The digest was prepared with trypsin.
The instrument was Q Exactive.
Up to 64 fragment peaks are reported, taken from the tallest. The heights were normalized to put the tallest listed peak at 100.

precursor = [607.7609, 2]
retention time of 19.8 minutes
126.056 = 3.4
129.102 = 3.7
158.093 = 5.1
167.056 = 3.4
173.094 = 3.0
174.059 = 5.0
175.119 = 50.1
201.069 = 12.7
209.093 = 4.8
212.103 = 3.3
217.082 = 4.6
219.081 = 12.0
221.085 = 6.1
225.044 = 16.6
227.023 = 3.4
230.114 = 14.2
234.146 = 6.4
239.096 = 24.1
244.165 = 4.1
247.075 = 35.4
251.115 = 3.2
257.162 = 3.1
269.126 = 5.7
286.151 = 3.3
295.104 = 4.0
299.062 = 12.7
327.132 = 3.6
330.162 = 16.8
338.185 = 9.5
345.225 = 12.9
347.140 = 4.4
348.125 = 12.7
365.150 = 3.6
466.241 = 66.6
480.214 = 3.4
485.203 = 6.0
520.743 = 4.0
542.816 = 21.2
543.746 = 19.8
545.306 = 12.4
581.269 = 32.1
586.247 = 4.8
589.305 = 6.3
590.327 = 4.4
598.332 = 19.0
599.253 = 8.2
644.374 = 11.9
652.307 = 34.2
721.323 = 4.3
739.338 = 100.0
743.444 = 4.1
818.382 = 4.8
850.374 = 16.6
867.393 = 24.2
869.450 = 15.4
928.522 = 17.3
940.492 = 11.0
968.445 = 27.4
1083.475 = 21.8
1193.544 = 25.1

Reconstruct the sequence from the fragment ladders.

The precursor m/z of 607.7609 at charge 2+ translates to a neutral mass of 1213.507 Da.

The y ladder begins at 19.018 (water plus a proton) and is read from the C-terminus:
y1 175.119: +156.101 = R
y2 338.185: +163.066 = Y
y 466.241: +128.056 = tentatively Q, or A + G, order unknown
y 581.269: +115.028 = D
y 652.307: +71.038 = A
y 739.338: +87.031 = S
y 867.393: +128.055 = Q
y 968.445: +101.052 = T
y 1083.475: +115.030 = D
Going from the last y ion to the whole peptide (MH+): 131.04 = M

b ions read from the N-terminal end; the starting point is a proton (1.007):
b2 247.075: +246.068 = tentatively D + M, order unknown
b3 348.125: +101.050 = T

Sequence with mass gaps: MDTQSAD<128.056>YR.

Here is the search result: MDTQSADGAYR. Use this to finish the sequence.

The gap of 128.056 is GA, calculated 128.059.
The peptide's calculated mass is 1213.503 Da.

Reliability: 99%
Labelled peaks:
y1-NH3 158.093
y1 175.119
internal TQ-H2O 212.103
internal DT 217.082
a2 219.081
internal TQ 230.114
b2 247.075
y2 338.185
b3 348.125
y4 466.241
y5 581.269
prec-NH3^2 599.253
y6 652.307
y7-H2O 721.323
y7 739.338
y8-NH3 850.374
y8 867.393
y9 968.445
y10 1083.475
Further peaks fit a co-eluting peptide: ERGQVVAEAVR/2 at m/z 607.34, with b2 286.151, y3 345.225, y5 545.306, y6 644.374, y7 743.444, b8 869.450, y9 928.522, b9 940.492